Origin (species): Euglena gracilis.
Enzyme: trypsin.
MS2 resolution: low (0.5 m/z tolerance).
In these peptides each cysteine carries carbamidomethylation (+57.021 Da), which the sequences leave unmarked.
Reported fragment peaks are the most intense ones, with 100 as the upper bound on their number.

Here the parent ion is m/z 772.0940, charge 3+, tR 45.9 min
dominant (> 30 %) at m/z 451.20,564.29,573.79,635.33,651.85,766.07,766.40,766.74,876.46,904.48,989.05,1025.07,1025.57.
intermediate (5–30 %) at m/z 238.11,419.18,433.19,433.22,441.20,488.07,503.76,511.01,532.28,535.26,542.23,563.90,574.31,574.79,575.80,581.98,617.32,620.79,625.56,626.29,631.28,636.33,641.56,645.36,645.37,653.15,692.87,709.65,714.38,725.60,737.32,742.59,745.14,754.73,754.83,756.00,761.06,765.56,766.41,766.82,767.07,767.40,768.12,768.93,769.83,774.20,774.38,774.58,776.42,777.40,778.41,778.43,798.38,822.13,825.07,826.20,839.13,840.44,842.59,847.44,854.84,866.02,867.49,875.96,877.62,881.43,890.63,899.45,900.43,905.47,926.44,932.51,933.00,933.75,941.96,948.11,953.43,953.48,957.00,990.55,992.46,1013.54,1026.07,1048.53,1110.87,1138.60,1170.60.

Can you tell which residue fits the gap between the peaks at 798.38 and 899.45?
The separation is 101.07, consistent with threonine (T) at residue mass 101.05.

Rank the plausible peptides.
EHALLAYTLGVK[GG]QMIVATNK [0.99]

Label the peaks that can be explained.
* 766.40 = precursor-H2O+++
* 1025.07 = y18++
* 635.33 = b6+
* 573.79 = y9++
* 904.48 = y8+
* 451.20 = b4+
* 651.85 = y11++
* 564.29 = b5+
* 989.05 = y17++
* 876.46 = y15++
* 617.32 = b6-H2O+
* 535.26 = b10++
* 645.36 = y6+
* 905.47 = y8+ isotope
* 899.45 = b8+
* 776.42 = y7+
* 433.22 = y4+
* 636.33 = b6+ isotope
* 769.83 = b13++
* 798.38 = b7+
* 932.51 = y16++ or b16-H2O++
* 840.44 = y14++
* 881.43 = b8-H2O+
* 532.28 = y5+

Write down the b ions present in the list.
b4, b5, b6, b7, b8, b10 and b13.

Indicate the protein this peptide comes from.
Elongation factor 1-alpha (TEF, P14963), residues 135 to 154; the same sequence is also encoded elsewhere (other genes: 1).

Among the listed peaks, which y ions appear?
y4, y5, y6, y7, y8, y9, y11, y14, y15, y17 and y18.

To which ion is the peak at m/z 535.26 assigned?
That peak, m/z 535.26, is b10++: the first 10 residues (EHALLAYTLG), charge 2+.